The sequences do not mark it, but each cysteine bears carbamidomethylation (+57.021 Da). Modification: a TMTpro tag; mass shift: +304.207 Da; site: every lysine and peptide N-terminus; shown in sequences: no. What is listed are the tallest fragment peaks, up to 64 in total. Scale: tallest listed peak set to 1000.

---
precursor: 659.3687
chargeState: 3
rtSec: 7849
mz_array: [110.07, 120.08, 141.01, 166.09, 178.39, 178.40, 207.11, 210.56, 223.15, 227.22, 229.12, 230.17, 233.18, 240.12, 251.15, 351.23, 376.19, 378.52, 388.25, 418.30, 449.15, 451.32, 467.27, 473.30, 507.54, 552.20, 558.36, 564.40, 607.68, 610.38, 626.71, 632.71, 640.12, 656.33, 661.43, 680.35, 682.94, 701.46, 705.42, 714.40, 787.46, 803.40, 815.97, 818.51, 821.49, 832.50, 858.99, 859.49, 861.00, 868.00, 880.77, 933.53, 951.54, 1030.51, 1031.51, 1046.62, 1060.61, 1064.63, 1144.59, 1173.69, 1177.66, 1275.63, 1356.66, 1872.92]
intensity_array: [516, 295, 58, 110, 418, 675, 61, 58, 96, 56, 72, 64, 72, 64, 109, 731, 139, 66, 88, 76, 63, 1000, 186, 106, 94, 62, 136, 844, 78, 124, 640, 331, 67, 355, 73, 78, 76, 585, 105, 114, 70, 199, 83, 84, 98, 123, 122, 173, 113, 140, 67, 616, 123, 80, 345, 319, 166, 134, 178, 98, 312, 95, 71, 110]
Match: T(+79.97)GIFLDLMHLK, probability 99%
Molecular formula: C76[13C]14H149N16[15N]4O24PS
Precursor error: -1.0 ppm
Backbone bonds with an ion: 8 of 10
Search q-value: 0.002
Protein match: X-ray repair cross-complementing protein 6 (XRCC6, P12956)
Position in protein: 196-206
Species: Homo sapiens
Order taken from the database: T1-I3
Labelled peaks: 451.32: y1, 564.40: y2, 351.23: y3²⁺, 626.71: prec-H3PO4³⁺, 933.53: b6-H3PO4, 701.46: y3, 110.07: immonium H, 656.33: b3, 1031.51: b6, 1046.62: b7-H3PO4, 1177.66: b8-H3PO4, 120.08: immonium F, 803.40: b4, 1144.59: b7, 1060.61: y6, 376.19: int FLD, 558.36: b3-H3PO4, 832.50: y4, 714.40: b10-H3PO4²⁺, 251.15: int HL, 473.30: y5²⁺, 705.42: b4-H3PO4, 1173.69: y7, 223.15: int HL-CO, 1275.63: b8, 818.51: b5-H3PO4, 229.12: int LD

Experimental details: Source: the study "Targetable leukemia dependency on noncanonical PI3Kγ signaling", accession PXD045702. Origin (species): Homo sapiens. Recorded for this sample: extract: phosphopeptide enrichment (Fe-NTA). Protease for the digest: trypsin. Acquired on Orbitrap Fusion Lumos with HCD.